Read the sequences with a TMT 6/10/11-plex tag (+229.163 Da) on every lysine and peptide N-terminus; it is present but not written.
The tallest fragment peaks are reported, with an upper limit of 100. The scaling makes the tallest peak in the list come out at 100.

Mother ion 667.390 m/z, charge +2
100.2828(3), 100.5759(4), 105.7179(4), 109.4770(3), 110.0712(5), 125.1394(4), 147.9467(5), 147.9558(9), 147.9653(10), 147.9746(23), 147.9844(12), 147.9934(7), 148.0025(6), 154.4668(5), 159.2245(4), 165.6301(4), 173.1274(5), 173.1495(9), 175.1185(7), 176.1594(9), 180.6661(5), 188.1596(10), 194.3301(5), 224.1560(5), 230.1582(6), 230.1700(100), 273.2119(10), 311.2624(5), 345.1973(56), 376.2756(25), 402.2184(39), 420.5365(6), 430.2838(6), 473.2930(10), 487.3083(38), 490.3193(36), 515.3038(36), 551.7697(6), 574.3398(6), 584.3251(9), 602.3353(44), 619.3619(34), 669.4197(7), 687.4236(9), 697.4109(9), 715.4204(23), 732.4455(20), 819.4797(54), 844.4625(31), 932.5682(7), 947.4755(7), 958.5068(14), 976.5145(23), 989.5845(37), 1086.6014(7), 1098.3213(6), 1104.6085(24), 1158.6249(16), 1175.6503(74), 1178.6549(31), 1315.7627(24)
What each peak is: {"376.2756": "y1 +K", "490.3193": "y2 +N", "619.3619": "y3 +E", "732.4455": "y4 +I", "819.4797": "y5 +S", "932.5682": "y6 +I", "989.5845": "y7 +G", "345.1973": "b1 +D", "402.2184": "b2 +G", "515.3038": "b3 +I", "602.3353": "b4 +S", "715.4204": "b5 +I", "844.4625": "b6 +E", "958.5068": "b7 +N", "473.2930": "y2-NH3", "584.3251": "b4-H2O", "697.4109": "b5-H2O", "487.3083": "a3", "574.3398": "a4", "687.4236": "a5", "230.1700": "cleaved tag"}
Sequence: DGISIENK
Estimated confidence: very strong
Not ruled out: none
PTMs: only the fixed ones | Matched intensity: 60% | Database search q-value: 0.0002 | Organism: Canis lupus | Observed mass: 1332.765 Da | Order not shown by the fragments: none

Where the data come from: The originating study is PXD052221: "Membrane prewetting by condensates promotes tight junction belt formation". The sample was obtained from Canis lupus familiaris. Sample conditions: strain: MDCK-II. The peptides result from digestion with trypsin. The instrument used was Orbitrap Fusion Lumos.